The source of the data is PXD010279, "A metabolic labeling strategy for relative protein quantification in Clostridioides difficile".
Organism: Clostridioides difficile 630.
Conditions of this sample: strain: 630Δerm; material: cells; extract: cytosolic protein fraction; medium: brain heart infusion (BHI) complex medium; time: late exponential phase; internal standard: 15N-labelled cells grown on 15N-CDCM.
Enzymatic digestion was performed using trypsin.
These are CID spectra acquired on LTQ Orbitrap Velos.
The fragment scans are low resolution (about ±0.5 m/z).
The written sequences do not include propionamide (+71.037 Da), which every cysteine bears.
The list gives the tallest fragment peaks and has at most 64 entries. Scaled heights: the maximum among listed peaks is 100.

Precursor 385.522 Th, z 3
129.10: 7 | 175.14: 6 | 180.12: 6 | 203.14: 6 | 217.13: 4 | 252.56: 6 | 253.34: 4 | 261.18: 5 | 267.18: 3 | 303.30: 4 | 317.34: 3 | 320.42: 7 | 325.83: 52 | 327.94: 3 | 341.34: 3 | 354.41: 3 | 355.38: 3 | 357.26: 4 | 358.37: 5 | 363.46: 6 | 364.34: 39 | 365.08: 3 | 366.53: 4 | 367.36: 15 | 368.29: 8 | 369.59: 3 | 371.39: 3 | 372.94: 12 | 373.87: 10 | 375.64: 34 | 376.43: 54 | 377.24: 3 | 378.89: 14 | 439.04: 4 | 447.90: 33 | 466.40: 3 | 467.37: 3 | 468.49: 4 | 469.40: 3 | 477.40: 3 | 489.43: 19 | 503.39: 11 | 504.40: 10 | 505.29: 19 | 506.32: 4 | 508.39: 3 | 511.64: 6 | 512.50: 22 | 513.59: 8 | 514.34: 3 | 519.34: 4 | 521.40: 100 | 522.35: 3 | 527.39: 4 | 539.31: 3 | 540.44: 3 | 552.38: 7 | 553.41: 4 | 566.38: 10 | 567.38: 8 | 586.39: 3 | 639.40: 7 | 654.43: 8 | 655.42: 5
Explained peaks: 325.83 is y5²⁺; 375.64 is y3; 376.43 is b3; 377.24 is b3 iso1; 447.90 is y7²⁺ or b7²⁺; 503.39 is y4; 505.29 is b4; 506.32 is b4 iso1; 512.50 is y8-H2O²⁺; 521.40 is y8²⁺
Best hit: IM[Oxidation]DEFKNNK
Match confidence: high
Mods: oxidation on M2
Elemental formula: C49H79N13O17S
Matched intensity: 49%
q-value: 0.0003
Source protein: Succinate-semialdehyde dehydrogenase (NAD(P)+) (sucD, Q185L7)
Position in protein: 267-275
Species: Clostridioides difficile
Observed mass: 1153.544 Da
Residues whose order the peaks leave open: M2-D3, N7-K9